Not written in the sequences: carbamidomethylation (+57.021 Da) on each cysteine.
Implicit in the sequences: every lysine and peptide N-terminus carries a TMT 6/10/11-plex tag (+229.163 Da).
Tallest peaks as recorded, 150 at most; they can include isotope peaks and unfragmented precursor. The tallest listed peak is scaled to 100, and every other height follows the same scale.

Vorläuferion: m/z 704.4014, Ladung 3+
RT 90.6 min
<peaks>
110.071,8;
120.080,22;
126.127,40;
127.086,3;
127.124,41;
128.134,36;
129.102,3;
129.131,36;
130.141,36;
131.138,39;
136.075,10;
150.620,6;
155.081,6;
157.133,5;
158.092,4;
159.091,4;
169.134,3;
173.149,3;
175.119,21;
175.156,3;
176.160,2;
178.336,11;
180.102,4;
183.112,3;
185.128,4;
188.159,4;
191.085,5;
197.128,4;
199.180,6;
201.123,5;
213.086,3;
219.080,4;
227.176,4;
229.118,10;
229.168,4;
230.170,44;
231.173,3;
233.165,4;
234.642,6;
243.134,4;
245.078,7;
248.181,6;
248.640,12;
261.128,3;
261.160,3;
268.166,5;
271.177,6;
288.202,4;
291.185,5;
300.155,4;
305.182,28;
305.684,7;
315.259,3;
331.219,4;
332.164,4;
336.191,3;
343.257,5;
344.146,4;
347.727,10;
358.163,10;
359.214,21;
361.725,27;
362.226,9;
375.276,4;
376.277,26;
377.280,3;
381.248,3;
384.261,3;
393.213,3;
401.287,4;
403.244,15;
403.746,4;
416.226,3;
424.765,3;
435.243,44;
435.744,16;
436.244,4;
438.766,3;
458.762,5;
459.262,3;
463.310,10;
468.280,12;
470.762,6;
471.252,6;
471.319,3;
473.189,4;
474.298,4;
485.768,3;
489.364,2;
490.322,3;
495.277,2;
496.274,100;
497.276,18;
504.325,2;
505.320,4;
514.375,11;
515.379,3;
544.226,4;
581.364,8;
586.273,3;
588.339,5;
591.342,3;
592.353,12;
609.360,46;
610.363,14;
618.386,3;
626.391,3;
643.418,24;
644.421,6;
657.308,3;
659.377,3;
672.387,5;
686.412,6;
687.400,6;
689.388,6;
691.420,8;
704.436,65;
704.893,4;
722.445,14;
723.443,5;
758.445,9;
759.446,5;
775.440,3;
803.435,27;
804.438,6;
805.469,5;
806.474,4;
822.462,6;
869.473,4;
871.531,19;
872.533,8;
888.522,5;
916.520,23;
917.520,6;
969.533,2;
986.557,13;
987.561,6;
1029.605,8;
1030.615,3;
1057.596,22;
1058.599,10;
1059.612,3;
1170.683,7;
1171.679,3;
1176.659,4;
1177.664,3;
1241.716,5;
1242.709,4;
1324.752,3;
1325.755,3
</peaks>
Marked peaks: 376.277 is y1, 463.310 is y2, 592.353 is y3, 691.420 is y4, 822.462 is y5, 468.280 is y6++, 343.257 is b1, 474.298 is b2, 588.339 is b3, 689.388 is b4, 803.435 is b5, 916.520 is b6, 1029.605 is b7, 1176.659 is b8, 315.259 is a1, 775.440 is a5, 888.522 is a6, 120.080 is immonium F, 230.170 is intact tag, 126.127 is tag reporter, 127.124 is tag reporter, 128.134 is tag reporter, 129.131 is tag reporter, 130.141 is tag reporter, 131.138 is tag reporter, 231.173 is intact tag isotope, 377.280 is y1 isotope, 804.438 is b5 isotope, 917.520 is b6 isotope, 1030.615 is b7 isotope, 1177.664 is b8 isotope
Matches: {"LMNTNLIFIMVESK": "90%"}
Modified residues: only the fixed ones; Chemical formula: C90[13C]8H165N19[15N]2O25S2; Matched intensity: 33%; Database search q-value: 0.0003; Source protein: Voltage-dependent calcium channel subunit alpha-2/delta-1 (CACNA2D1, P54289); Organism: Homo sapiens; Precursor neutral mass: 2110.182 Da; Order taken from the database: none
Looks chimeric with: EHLLM(ox)ALADLDELLIR, 3+, precursor 704.07. Ions: 175.119 is y1, 288.202 is y2, 401.287 is y3, 496.274 is b2, 514.375 is y4, 609.360 is b3, 643.418 is y5, 722.445 is b4, 758.445 is y6, 871.531 is y7, 986.557 is y8, 1057.596 is y9, 1170.683 is y10, 1241.716 is y11

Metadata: This sample is of Homo sapiens origin. Sample details: material: lower extremity artery. The enzyme used for digestion was trypsin. How were the spectra acquired? On TripleTOF 5600, using HCD.